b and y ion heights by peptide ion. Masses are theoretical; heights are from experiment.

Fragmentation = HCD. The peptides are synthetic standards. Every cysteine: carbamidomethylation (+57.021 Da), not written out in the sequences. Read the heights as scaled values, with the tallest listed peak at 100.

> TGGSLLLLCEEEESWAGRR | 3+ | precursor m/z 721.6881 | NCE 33
159.076 29 b(2)
175.119 33 y(1)
216.098 21 b(3)
303.130 15 b(4)
366.699 3 y(6)^2+
416.214 18 b(5)
431.220 5 y(7)^2+
495.741 6 y(8)^2+
529.298 7 b(6)
624.784 8 y(10)^2+
645.358 4 y(5)
704.799 31 y(11)^2+
732.390 5 y(6)
761.341 71 y(12)^2+
817.883 100 y(13)^2+
861.433 6 y(7)
874.425 94 y(14)^2+
930.967 31 y(15)^2+
974.483 16 y(16)^2+
1002.994 30 y(17)^2+
1031.505 23 y(18)^2+

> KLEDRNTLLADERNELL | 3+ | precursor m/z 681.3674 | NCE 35
132.102 25 y(1)
242.186 8 b(2)
245.186 10 y(2)
371.229 7 b(3)
378.704 4 b(6)^2+
429.227 19 b(7)^2+
485.769 45 b(8)^2+
542.311 13 b(9)^2+
635.344 8 b(11)^2+
644.373 13 y(5)
756.400 12 b(6)
773.415 100 y(6)
777.915 5 b(13)^2+
778.923 27 y(13)^2+
834.937 11 b(14)^2+
836.437 31 y(14)^2+
857.448 12 b(7)
888.442 40 y(7)
899.458 60 b(15)^2+
900.958 77 y(15)^2+
956.000 14 b(16)^2+
957.500 98 y(16)^2+
959.479 83 y(8)
970.532 18 b(8)
1072.563 52 y(9)
1083.616 4 b(9)
1185.647 8 y(10)
1269.680 7 b(11)

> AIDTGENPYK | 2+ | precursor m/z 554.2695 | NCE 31
147.113 3 y(1)
185.128 23 b(2)
300.155 8 b(3)
310.176 2 y(2)
401.203 2 b(4)
404.695 1 y(7)^2+
407.229 21 y(3)
521.272 8 y(4)
650.314 3 y(5)
707.336 19 y(6)
808.384 25 y(7)
923.411 100 y(8)
1036.495 1 y(9)

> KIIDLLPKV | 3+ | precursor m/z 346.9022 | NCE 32
118.086 1 y(1)
172.121 6 y(3)^2+
242.186 7 b(2)
246.181 48 y(2)
343.234 100 y(3)
355.270 24 b(3)
456.318 5 y(4)
470.297 45 b(4)
583.381 40 b(5)

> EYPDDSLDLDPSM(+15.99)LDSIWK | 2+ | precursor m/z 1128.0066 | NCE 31
147.113 6 y(1)
293.113 6 b(2)
333.192 39 y(2)
446.276 5 y(3)
533.308 23 y(4)
648.335 13 y(5)
761.419 7 y(6)
981.954 21 y(17)^2+
1092.539 100 y(9)
1207.566 27 y(10)
1320.650 16 y(11)
1435.677 22 y(12)
1635.793 4 y(14)

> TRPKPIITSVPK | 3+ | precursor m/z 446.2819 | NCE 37
147.113 18 y(1)
242.156 1 b(4)^2+
244.166 100 y(2)
258.156 22 b(2)
290.682 27 b(5)^2+
343.234 4 y(3)
347.224 6 b(6)^2+
355.209 2 b(3)
403.766 2 b(7)^2+
427.771 2 y(8)^2+
430.266 4 y(4)
454.290 1 b(8)^2+
483.304 43 b(4)
497.806 3 b(9)^2+
531.314 13 y(5)
580.357 1 b(5)
644.398 9 y(6)
693.441 9 b(6)
757.482 2 y(7)
806.525 2 b(7)
854.535 1 y(8)
994.604 2 b(9)
1093.673 1 b(10)

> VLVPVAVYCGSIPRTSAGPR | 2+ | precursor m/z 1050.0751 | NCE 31
175.119 6 y(1)
213.160 33 b(2)
272.172 3 y(2)
312.228 5 b(3)
329.193 2 y(3)
400.230 2 y(4)
409.281 4 b(4)
487.262 3 y(5)
508.349 1 b(5)
549.804 2 y(11)^2+
579.386 9 b(6)
588.310 4 y(6)
629.820 3 y(12)^2+
678.455 3 b(7)
711.351 3 y(13)^2+
760.886 3 y(14)^2+
796.404 5 y(15)^2+
841.464 6 y(8)
845.938 2 y(16)^2+
894.465 100 y(17)^2+
943.999 18 y(18)^2+
954.548 1 y(9)
1000.541 4 y(19)^2+
1041.580 9 y(10)
1098.601 4 y(11)
1145.602 1 b(11)
1258.632 4 y(12)
1421.695 5 y(13)
1520.764 2 y(14)
1591.801 2 y(15)
1690.869 2 y(16)
1787.922 8 y(17)
1925.031 1 b(19)

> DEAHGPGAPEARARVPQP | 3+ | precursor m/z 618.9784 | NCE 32
116.071 5 y(1)
244.129 1 y(2)
245.077 10 b(2)
316.114 1 b(3)
341.182 2 y(3)
440.250 1 y(4)
447.767 27 y(8)^2+
453.173 12 b(4)
510.194 9 b(5)
560.815 3 y(10)^2+
596.333 1 y(11)^2+
624.844 5 y(12)^2+
667.389 1 y(6)
673.370 44 y(13)^2+
701.881 100 y(14)^2+
708.342 1 b(14)^2+
735.306 2 b(8)
770.411 14 y(15)^2+
805.929 5 y(16)^2+
870.432 1 b(17)^2+
894.527 1 y(8)
961.401 2 b(10)

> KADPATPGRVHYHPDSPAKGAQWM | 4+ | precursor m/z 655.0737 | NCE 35
150.058 46 y(1)
200.139 25 b(2)
315.166 100 b(3)
336.138 40 y(2)
477.581 5 b(13)^3+
483.256 8 b(5)
548.274 18 b(15)^3+
565.807 12 b(11)^2+
577.285 11 b(16)^3+
584.304 11 b(6)
594.279 11 y(11)^2+
609.636 7 b(17)^3+
627.306 9 y(16)^3+
646.313 21 y(17)^3+
647.339 28 b(12)^2+
662.809 4 y(12)^2+
695.020 6 b(20)^3+
715.868 54 b(13)^2+
718.699 9 b(21)^3+
720.350 12 y(6)
768.376 27 y(21)^3+
791.387 6 y(7)
821.908 6 b(15)^2+
823.412 5 b(23)^3+
830.397 5 y(23)^3+
865.424 9 b(16)^2+
888.440 16 y(8)
949.469 13 b(18)^2+
975.472 14 y(9)
1013.516 5 b(19)^2+
1017.492 5 y(18)^2+
1090.499 5 y(10)
1187.551 14 y(11)

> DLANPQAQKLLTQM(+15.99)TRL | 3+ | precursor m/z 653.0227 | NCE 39
132.102 11 y(1)
229.118 100 b(2)
288.203 10 y(2)
300.155 28 b(3)
389.251 11 y(3)
414.198 3 b(4)
536.286 15 y(4)
560.331 4 y(9)^2+
664.345 9 y(5)
765.392 25 y(6)
772.435 10 y(13)^2+
829.456 8 y(14)^2+
878.476 22 y(7)
991.560 14 y(8)
1119.655 5 y(9)
1247.714 4 y(10)
1318.751 2 y(11)

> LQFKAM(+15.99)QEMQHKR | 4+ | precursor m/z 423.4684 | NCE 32
175.119 98 y(1)
220.640 25 y(3)^2+
242.150 31 b(2)
303.214 59 y(2)
350.190 27 y(5)^2+
414.711 14 y(6)^2+
434.885 24 y(10)^3+
440.273 100 y(3)
478.740 19 y(7)^2+
483.908 27 y(11)^3+
552.258 21 y(8)^2+
568.331 74 y(4)
587.776 57 y(9)^2+
626.297 8 b(10)^2+
651.824 29 y(10)^2+
699.372 71 y(5)
828.414 32 y(6)
956.473 27 y(7)

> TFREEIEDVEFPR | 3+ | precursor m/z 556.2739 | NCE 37
136.589 2 y(2)^2+
175.119 21 y(1)
203.116 1 b(3)^2+
210.124 1 y(3)^2+
249.123 6 b(2)
267.637 1 b(4)^2+
272.172 33 y(2)
324.179 2 y(5)^2+
332.158 8 b(5)^2+
388.701 2 b(6)^2+
405.224 8 b(3)
419.240 68 y(3)
453.222 1 b(7)^2+
510.735 2 b(8)^2+
534.267 13 b(4)
548.283 94 y(4)
647.351 42 y(5)
663.310 100 b(5)
709.849 3 y(11)^2+
762.378 46 y(6)
776.394 32 b(6)
783.383 2 y(12)^2+
891.421 18 y(7)
905.436 13 b(7)
1004.505 1 y(8)
1020.463 49 b(8)
1119.532 2 b(9)
1248.574 1 b(10)